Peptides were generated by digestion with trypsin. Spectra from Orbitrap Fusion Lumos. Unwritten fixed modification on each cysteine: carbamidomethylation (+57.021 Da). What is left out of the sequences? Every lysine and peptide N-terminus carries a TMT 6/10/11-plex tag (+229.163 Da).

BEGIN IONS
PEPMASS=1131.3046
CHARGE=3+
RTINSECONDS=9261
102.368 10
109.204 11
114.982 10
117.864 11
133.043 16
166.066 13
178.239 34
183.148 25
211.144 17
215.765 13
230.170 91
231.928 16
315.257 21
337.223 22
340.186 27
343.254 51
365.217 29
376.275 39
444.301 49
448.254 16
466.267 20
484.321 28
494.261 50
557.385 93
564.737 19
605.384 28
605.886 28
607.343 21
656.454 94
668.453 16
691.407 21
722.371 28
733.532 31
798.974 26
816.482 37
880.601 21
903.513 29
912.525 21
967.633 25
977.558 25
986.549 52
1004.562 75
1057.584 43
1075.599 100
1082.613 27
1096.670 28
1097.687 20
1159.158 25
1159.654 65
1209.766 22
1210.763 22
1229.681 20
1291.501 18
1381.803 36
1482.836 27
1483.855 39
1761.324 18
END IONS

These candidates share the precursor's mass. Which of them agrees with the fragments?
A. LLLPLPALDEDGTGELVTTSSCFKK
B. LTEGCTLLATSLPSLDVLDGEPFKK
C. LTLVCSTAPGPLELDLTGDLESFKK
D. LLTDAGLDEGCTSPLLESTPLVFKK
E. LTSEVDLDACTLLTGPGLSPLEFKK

Candidate C. Ion matches (b and y): 4 for A, 6 for B, 21 for C, 5 for D and 5 for E.

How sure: near certain
Ion assignments: 133.043 (immonium C(cam)), 183.148 (PL-CO internal), 211.144 (PL internal), 230.170 (tag ion), 315.257 (a1), 340.186 (PLE internal), 343.254 (b1), 365.217 (PGPL internal), 376.275 (y1), 444.301 (b2), 484.321 (y4(2+)), 494.261 (PGPLE internal), 557.385 (b3), 605.384 (y6(2+)), 605.886 (y6(2+) isotope), 607.343 (PGPLEL internal), 656.454 (b4), 691.407 (y8(2+)), 733.532 (y2), 816.482 (b5), 880.601 (y3), 903.513 (b6), 912.525 (y12(2+)), 967.633 (y4), 986.549 (b7-H2O), 1004.562 (b7), 1057.584 (b8-H2O), 1075.599 (b8), 1096.670 (y5), 1159.158 (y17(2+)), 1159.654 (y17(2+) isotope), 1209.766 (y6), 1210.763 (y6 isotope), 1229.681 (b10), 1381.803 (y8)